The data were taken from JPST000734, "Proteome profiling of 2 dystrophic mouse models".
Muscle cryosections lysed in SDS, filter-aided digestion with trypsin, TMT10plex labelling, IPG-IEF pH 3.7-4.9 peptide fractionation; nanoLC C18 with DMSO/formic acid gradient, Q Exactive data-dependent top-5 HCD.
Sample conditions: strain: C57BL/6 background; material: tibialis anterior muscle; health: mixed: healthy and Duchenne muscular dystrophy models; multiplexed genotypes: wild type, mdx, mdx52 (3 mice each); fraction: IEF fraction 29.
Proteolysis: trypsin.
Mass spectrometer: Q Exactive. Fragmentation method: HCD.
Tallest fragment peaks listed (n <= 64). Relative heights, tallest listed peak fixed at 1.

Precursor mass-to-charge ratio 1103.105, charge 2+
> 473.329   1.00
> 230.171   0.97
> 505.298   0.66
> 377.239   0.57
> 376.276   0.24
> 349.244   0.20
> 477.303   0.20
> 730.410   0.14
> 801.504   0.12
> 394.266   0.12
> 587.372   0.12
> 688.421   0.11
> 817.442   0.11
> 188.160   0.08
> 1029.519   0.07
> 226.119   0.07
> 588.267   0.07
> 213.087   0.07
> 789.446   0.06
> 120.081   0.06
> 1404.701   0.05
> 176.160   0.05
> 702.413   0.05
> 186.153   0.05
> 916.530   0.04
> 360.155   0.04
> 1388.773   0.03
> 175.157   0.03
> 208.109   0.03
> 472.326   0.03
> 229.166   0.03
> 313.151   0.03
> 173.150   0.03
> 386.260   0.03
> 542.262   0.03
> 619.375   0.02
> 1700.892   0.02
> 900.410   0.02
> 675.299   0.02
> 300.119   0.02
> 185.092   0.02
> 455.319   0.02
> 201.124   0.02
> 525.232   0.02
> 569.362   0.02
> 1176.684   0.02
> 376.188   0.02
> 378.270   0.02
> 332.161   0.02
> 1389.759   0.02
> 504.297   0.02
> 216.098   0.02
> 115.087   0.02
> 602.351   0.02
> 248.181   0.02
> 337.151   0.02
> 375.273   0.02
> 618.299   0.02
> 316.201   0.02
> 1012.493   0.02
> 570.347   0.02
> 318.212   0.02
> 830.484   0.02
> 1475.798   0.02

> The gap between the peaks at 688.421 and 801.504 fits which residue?
The gap is 113.083, which matches leucine or isoleucine (L/I), residue mass 113.084.

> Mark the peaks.
y(1) = 376.28; y(2) = 473.33; y(3) = 587.37; y(4) = 688.42; y(5) = 801.50; y(6) = 916.53; y(8) = 1176.68; y(10) = 1388.77; y(11) = 1475.80; b(1) = 377.24; b(2) = 505.30; b(3) = 602.35; b(4) = 730.41; b(5) = 817.44; b(7) = 1029.52; b(10) = 1404.70; y(2)-H2O = 455.32; y(3)-H2O = 569.36; y(3)-NH3 = 570.35; b(7)-NH3 = 1012.49; a(1) = 349.24; a(2) = 477.30; a(4) = 702.41; a(5) = 789.45; SP internal = 185.09; PD internal = 213.09; QS internal = 216.10; QP internal = 226.12; SPD internal = 300.12; PQS internal = 313.15; PDF internal = 360.16; DFL internal = 376.19; PQSPD internal = 525.23; PDFLD internal = 588.27; imm. F = 120.08; cleaved tag = 230.17

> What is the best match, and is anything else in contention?
1. [TMT6plex]-FQPQSPDFLDITNPK[TMT6plex] | very high

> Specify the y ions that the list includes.
y1, y2, y3, y4, y5, y6, y8, y10 and y11.

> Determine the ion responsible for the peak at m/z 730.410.
The identity of the m/z 730.410 peak is b(4): the first 4 residues (FQPQ), charge 1+.

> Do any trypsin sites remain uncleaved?
It has none.